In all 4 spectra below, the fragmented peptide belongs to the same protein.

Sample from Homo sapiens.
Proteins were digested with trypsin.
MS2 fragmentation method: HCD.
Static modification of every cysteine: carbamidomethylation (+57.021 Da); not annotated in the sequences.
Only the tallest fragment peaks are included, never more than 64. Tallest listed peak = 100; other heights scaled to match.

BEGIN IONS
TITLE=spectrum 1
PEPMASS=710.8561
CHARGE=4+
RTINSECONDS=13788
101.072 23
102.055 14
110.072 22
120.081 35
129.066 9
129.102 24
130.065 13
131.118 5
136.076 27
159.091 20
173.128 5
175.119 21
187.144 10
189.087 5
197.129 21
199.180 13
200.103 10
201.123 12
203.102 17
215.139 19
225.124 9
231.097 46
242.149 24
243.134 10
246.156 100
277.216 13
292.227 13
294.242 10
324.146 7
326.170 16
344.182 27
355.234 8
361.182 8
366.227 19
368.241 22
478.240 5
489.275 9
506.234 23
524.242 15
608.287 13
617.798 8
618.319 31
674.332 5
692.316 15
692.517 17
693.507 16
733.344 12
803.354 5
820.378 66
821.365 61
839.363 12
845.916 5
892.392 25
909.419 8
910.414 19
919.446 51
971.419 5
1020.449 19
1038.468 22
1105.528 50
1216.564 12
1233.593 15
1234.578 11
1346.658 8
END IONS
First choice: ESVAHWEAQITEIIQWVSDEKDAR
Certainty: fairly confident
Close rivals: none
Fragment annotation: 246.156 y2, 820.378 y7, 821.365 b7-H2O, 919.446 y8, 1105.528 y9, 231.097 int. TE, 618.319 y5, 344.182 int. ITE, 892.392 b8-H2O, 242.149 int. QI, 101.072 Imm-Q, 506.234 b5-H2O, 110.072 Imm-H, 1038.468 b9, 197.129 int. IT-H2O, 175.119 y1, 159.091 Imm-W, 215.139 int. IT, 1020.449 b9-H2O, 910.414 b8, 203.102 int. TE-CO, 326.170 int. ITE-H2O, 524.242 b5, 692.316 b6-H2O, 1233.593 y10, 102.055 a1, 608.287 y10-H2O++, 1216.564 y10-NH3, 839.363 b7, 733.344 y6, 1234.578 b11-H2O, 187.144 int. IT-CO, 243.134 int. EI, 200.103 int. AQ, 489.275 y4, 225.124 int. EI-H2O, 1346.658 y11, 361.182 y3, 617.798 b11-H2O++, 355.234 int. IIQ, 324.146 int. HW, 189.087 a2, 803.354 y7-NH3

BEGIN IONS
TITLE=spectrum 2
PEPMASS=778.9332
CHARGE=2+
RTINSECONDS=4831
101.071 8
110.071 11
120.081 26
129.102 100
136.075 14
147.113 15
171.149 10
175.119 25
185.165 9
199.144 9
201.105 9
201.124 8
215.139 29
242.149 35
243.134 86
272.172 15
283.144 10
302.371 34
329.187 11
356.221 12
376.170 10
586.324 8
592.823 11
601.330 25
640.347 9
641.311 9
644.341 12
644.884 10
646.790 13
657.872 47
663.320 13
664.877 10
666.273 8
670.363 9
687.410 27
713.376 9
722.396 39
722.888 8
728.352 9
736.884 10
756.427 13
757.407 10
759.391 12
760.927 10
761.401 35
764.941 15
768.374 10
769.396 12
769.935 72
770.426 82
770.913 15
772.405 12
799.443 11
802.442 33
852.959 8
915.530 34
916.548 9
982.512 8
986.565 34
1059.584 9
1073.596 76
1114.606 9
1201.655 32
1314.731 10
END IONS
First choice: LELQSALDAEIRAK
Certainty: confident
Close rivals: none
Fragment annotation: 129.102 y1-H2O, 243.134 b2, 770.426 precursor-NH3++, 1073.596 y10, 769.935 precursor-H2O++, 657.872 y12++, 722.396 y13++, 242.149 int. LQ, 915.530 y8, 986.565 y9, 802.442 y7, 1201.655 y11, 215.139 a2, 687.410 y6, 601.330 y11++, 147.113 y1, 356.221 b3, 592.823 y11-NH3++, 1314.731 y12, 670.363 b12++, 201.124 y2-NH3, 101.071 Imm-Q

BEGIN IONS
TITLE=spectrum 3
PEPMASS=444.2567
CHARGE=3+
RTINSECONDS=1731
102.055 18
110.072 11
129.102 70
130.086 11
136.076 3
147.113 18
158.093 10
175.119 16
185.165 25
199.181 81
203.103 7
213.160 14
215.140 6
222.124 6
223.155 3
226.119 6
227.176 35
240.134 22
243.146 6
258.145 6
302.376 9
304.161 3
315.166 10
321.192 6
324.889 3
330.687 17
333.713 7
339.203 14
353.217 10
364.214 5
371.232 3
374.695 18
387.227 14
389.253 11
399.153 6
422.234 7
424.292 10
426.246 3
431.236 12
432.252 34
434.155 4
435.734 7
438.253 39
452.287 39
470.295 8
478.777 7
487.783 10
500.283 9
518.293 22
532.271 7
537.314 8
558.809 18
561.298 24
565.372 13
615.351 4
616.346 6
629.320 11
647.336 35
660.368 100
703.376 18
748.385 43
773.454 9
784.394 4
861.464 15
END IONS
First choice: EKVLLTEENKK
Certainty: confident
Close rivals: none
Fragment annotation: 129.102 y1-H2O, 748.385 y6, 438.253 precursor-H2O+++, 452.287 b4-H2O, 647.336 y5, 518.293 y4, 240.134 b2-H2O, 147.113 y1, 102.055 a1, 374.695 y6++, 861.464 y7, 339.203 b3-H2O, 565.372 b5-H2O, 431.236 y7++, 130.086 y1-NH3, 389.253 y3, 629.320 y5-H2O, 315.166 y5-H2O++, 487.783 y8++, 500.283 y4-H2O, 537.314 y9++, 470.295 b4, 333.713 b6-H2O++, 422.234 y7-H2O++, 478.777 y8-H2O++, 258.145 b2

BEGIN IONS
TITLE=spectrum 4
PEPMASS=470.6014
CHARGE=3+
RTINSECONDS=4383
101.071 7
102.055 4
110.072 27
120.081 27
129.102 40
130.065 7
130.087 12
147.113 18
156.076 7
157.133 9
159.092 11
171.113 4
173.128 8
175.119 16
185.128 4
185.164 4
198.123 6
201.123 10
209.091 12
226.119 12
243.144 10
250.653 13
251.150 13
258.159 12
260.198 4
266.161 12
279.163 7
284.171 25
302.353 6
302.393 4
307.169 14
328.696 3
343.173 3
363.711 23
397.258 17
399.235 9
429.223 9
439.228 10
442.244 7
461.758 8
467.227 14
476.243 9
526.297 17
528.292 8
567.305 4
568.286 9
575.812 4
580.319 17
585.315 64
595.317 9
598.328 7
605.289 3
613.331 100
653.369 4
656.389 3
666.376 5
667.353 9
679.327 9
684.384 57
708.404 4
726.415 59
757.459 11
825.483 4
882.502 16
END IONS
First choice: NKWVGVLSELHK
Certainty: confident
Close rivals: none
Fragment annotation: 613.331 y5, 585.315 b5, 726.415 y6, 684.384 b6, 129.102 y1-H2O, 110.072 Imm-H, 284.171 y2, 363.711 y6++, 147.113 y1, 397.258 y3, 526.297 y4, 882.502 y8, 307.169 y5++, 467.227 int. SELH, 251.150 int. LH, 226.119 b2-NH3, 266.161 y2-H2O, 130.087 y1-NH3, 159.092 Imm-W, 201.123 int. LS, 243.144 b2, 595.317 y5-H2O, 399.235 b7++, 568.286 b5-NH3, 667.353 b6-NH3, 429.223 b3, 173.128 int. LS-CO, 528.292 b4, 442.244 int. WVGV, 666.376 b6-H2O, 825.483 y7, 708.404 y6-H2O, 575.812 y10-NH3++, 567.305 b5-H2O, 102.055 Imm-E, 656.389 a6

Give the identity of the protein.
Serine/threonine-protein kinase MRCK alpha (CDC42BPA, Q5VT25).